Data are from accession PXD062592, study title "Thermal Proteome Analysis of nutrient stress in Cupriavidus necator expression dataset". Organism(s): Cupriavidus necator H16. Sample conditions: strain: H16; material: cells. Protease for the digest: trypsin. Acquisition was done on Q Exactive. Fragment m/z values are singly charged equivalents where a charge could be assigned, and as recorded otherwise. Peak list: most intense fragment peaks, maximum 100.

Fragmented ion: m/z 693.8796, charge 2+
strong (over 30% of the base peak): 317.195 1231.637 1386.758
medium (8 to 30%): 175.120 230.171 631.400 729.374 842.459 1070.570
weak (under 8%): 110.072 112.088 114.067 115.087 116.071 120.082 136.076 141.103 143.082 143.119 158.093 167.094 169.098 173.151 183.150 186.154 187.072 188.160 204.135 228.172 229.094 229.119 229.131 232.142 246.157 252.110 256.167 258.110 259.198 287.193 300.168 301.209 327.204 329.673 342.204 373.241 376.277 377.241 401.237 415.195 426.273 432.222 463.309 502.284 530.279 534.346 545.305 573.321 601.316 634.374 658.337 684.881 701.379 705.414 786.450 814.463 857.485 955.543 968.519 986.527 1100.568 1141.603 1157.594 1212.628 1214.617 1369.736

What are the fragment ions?
175.120 y1
246.157 y2
317.195 y3
432.222 y4
545.305 y5
786.450 y8
857.485 y9
986.527 y10
1100.568 y11
287.193 b1
401.237 b2
530.279 b3
601.316 b4
658.337 b5
729.374 b6
842.459 b7
955.543 b8
1070.570 b9
1141.603 b10
158.093 y1-NH3
229.131 y2-NH3
300.168 y3-NH3
415.195 y4-NH3
968.519 y10-H2O
259.198 a1
373.241 a2
502.284 a3
573.321 a4
701.379 a6
814.463 a7
684.881 prec-H2O++
1386.758 prec
115.087 int(AA-CO)
143.082 int(AA)
187.072 int(DA)
229.119 int(LD)
258.110 int(EAG)
342.204 int(LLD)
112.088 imm(R-NH3)
230.171 cleaved tag

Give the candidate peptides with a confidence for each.
(+229.16)-GNEAGALLDAAR (0.99)

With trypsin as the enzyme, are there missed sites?
Missed cleavages: none.

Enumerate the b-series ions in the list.
b1, b2, b3, b4, b5, b6, b7, b8, b9 and b10.